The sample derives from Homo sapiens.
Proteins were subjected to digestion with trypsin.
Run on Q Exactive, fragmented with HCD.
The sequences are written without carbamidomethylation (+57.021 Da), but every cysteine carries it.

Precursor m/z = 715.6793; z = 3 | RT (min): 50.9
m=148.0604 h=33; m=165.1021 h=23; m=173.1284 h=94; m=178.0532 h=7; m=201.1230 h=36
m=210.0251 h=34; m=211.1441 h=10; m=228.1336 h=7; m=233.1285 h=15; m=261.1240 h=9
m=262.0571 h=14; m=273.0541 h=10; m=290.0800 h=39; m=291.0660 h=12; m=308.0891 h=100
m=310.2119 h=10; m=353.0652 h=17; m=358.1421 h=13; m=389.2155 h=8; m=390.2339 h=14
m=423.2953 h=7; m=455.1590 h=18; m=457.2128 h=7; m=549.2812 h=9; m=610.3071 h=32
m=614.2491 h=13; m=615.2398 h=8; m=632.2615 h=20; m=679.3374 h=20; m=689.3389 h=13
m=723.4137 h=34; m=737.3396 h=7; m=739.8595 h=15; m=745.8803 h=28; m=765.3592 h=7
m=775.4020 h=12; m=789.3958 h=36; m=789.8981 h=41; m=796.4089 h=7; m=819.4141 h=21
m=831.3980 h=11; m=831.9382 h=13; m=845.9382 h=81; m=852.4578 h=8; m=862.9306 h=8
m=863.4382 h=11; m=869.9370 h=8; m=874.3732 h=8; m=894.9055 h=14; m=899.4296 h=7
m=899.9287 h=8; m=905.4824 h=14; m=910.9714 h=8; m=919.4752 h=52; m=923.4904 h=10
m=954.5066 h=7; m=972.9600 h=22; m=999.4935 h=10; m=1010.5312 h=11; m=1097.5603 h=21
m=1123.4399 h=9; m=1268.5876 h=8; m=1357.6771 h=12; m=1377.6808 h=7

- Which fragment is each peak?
  y1 (148.0604) | a2 (173.1284) | b2 (201.1230) | PL internal (211.1441) | y2-H2O (290.0800) | y2 (308.0891) | PLV internal (310.2119) | PLVL internal (423.2953) | y3 (455.1590) | b6 (737.3396) | b12^2+ (739.8595) | y12-NH3^2+ (745.8803) | b13^2+ (789.3958) | b13^2+ iso1 (789.8981) | b14^2+ (845.9382) | b7 (874.3732) | b15-NH3^2+ (910.9714) | b15^2+ (919.4752) | y15^2+ (972.9600) | b16^2+ (999.4935) | b10 (1268.5876)

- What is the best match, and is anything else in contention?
  1) TVYCNVHKHEPLVLFCE [very high]

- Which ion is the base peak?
  Peak at m/z 308.0891, assigned y2: the last 2 residues (CE), charge 1+.

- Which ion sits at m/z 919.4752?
  m/z 919.4752 is identified as b15^2+, representing the first 15 residues (TVYCNVHKHEPLVLF), charge 2+.

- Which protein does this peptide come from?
  Transcription intermediary factor 1-beta (TRIM28, Q13263), residues 206 to 222.

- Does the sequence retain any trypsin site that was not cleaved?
  Missed cleavages: 1; C-terminal to K8.